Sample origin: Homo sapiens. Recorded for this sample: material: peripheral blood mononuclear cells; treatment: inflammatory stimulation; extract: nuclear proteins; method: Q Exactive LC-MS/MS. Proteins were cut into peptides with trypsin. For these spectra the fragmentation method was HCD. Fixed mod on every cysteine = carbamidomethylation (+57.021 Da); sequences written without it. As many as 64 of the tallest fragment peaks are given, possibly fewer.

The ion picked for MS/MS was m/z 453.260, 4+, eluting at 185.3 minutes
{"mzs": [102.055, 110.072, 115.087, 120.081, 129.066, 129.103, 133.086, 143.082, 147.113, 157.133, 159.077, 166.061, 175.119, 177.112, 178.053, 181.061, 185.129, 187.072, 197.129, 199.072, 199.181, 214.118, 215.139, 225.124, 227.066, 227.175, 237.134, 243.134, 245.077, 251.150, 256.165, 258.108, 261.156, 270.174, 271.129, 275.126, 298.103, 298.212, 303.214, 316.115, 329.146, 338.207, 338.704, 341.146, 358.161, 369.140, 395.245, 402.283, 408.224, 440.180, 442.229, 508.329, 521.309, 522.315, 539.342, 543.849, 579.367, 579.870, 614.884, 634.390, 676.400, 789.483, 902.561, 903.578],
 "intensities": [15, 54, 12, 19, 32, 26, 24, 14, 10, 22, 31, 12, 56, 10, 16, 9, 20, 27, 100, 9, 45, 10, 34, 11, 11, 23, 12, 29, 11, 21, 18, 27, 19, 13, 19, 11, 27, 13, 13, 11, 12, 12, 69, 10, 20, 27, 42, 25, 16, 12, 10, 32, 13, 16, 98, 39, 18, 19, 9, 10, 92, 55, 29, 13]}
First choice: [Gln->pyro-Glu]-QILEDAAALIIHHVKR
Match probability: 90%
Modifications: cyclisation to pyroglutamate on the N-terminus | Chemical formula: C82H136N24O22 | Cleavages seen: 13 of 15 | Protein: Paired amphipathic helix protein Sin3a (SIN3A, Q96ST3) | Taxon: Homo sapiens
Assignments: y1 at 175.119, y2 at 303.214, y3 at 402.283, y4 at 539.342, y4^2 at 270.174, y5 at 676.400, y5^2 at 338.704, y6 at 789.483, y6^2 at 395.245, y7 at 902.561, y8^2 at 508.329, y9^2 at 543.849, y10^2 at 579.367, y11^2 at 614.884, b2 at 225.124, b3 at 338.207, y4-NH3 at 522.315, a2 at 197.129, AA-CO internal at 115.087, AA internal at 143.082, AL-CO internal at 157.133, DA-CO internal at 159.077, AL internal at 185.129, DA internal at 187.072, IL-CO internal at 199.181, AAA internal at 214.118, LE-CO internal at 215.139, ED-H2O internal at 227.066, IL internal at 227.175, HV internal at 237.134, LE internal at 243.134, ED internal at 245.077, IH internal at 251.150, AAL internal at 256.165, DAA internal at 258.108, HH internal at 275.126, EDA-H2O internal at 298.103, ALI internal at 298.212, EDA internal at 316.115, DAAA internal at 329.146, LED internal at 358.161, imm E at 102.055, imm H at 110.072, y10^2 isotope at 579.870